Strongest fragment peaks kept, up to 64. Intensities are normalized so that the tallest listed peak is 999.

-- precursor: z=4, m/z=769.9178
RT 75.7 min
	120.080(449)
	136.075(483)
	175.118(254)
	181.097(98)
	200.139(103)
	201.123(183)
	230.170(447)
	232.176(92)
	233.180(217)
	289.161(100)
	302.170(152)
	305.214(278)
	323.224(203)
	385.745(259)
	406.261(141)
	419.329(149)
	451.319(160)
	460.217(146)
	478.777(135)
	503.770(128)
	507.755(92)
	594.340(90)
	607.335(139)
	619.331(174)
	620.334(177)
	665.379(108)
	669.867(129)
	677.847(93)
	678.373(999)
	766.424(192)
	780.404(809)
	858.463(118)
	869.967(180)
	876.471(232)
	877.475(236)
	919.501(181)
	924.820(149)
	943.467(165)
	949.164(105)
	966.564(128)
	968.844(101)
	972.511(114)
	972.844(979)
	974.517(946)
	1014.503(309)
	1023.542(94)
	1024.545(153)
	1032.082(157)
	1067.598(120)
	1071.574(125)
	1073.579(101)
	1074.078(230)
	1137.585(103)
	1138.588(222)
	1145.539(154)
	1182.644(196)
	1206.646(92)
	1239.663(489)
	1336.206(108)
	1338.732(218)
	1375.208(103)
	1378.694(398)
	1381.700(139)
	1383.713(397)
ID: no confident match
Observed mass: 3075.642 Da

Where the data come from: The sample is from Homo sapiens. The digesting enzyme was trypsin. MS2 spectra: HCD, acquired on Orbitrap Exploris 480.